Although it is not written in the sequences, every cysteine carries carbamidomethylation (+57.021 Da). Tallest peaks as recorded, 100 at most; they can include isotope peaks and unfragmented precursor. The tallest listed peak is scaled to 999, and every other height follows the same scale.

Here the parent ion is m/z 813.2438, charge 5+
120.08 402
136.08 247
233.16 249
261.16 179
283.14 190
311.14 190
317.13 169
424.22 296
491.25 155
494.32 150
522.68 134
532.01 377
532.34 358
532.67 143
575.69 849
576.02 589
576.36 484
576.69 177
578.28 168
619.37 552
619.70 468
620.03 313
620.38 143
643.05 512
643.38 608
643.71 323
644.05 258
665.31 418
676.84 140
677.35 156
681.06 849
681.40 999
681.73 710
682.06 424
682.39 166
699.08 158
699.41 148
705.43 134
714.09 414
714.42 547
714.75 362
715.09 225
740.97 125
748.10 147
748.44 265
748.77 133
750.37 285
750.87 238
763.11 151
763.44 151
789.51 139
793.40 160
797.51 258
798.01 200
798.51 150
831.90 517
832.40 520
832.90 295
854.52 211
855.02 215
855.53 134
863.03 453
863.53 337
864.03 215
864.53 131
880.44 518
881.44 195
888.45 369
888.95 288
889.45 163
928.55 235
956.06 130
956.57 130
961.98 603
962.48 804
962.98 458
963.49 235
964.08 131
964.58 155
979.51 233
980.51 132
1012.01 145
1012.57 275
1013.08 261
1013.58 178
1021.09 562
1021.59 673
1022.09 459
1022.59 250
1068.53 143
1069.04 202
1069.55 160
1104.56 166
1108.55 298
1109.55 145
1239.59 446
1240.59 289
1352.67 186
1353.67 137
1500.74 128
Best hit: MSVGRRRIKLLGILMMANVFIYFIMEVSKSSSQEK (prob. 0.99)
Monoisotopic mass: 4061.1814 Da; Precursor mass error: +0.3 ppm; Share of listed intensity explained: 89%; Cleavages seen: 19 of 34; Protein match: N-acetyllactosaminide beta-1,3-N-acetylglucosaminyltransferase 2 (B3GNT2, Q9NY97); Taxon: Homo sapiens; Observed mass: 4061.183 Da; Residues whose order the peaks leave open: M1-I13, S32-K35
Annotation: 681.40 b18+++ isotope | 575.69 b15+++ | 681.06 b18+++ | 962.48 y9-NH3 | 681.73 b18+++ 2nd isotope | 1021.59 b18++ isotope | 643.38 b17+++ isotope | 961.98 y16++ | 576.02 b15+++ isotope | 1021.09 b18++ | 619.37 b16+++ | 714.42 b19+++ isotope | 832.40 y14++ isotope | 880.44 y8 | 831.90 y14++ | 643.05 b17+++ | 576.36 b15+++ 2nd isotope | 619.70 b16+++ isotope | 1022.09 b18++ 2nd isotope | 863.03 b15++ | 1239.59 y11 | 682.06 b18+++ 3rd isotope | 665.31 y6 | 714.09 b19+++ | 120.08 imm(F) | 532.01 b14+++ | 888.45 y15++ | 714.75 b19+++ 2nd isotope | 532.34 b14+++ isotope | 863.53 b15++ isotope | 643.71 b17+++ 2nd isotope | 620.03 b16+++ 2nd isotope | 1108.55 y10 | 424.22 int FIY | 832.90 y14++ 2nd isotope | 1240.59 y11 isotope | 888.95 y15++ isotope | 750.37 y13++ | 1012.57 b18-NH3++ | 1013.08 b18-NH3++ isotope | 644.05 b17+++ 3rd isotope | 797.51 b14++ | 1022.59 b18++ 3rd isotope | 233.16 int FI-CO | 136.08 imm(Y) | 750.87 y13++ isotope | 928.55 b16++ | 963.49 y9-NH3 isotope | 979.51 y9 | 715.09 b19+++ 3rd isotope | 855.02 b15-NH3++ isotope | 864.03 b15++ 2nd isotope | 854.52 b15-NH3++ | 1069.04 y18++ isotope | 798.01 b14++ isotope | 881.44 y8 isotope | 311.14 int YF | 283.14 int YF-CO | 1352.67 y12 | 261.16 int FI | 1013.58 b18-NH3++ 2nd isotope | 576.69 b15+++ 3rd isotope | 317.13 int MAN | 578.28 y5 | 889.45 y15++ 2nd isotope | 793.40 y7 | 1069.55 y18++ 2nd isotope | 677.35 y12++ isotope | 491.25 y4 | 763.11 b20+++ | 798.51 b14++ 2nd isotope | 494.32 b13+++ | 1109.55 y10 isotope | 532.67 b14+++ 2nd isotope | 1068.53 y18++ | 676.84 y12++ | 1353.67 y12 isotope | 855.53 b15-NH3++ 2nd isotope | 980.51 y9 isotope | 864.53 b15++ 3rd isotope | 740.97 b13++

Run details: The sample was sourced from Homo sapiens. Enzyme used for proteolysis: trypsin. The data were collected using HCD fragmentation.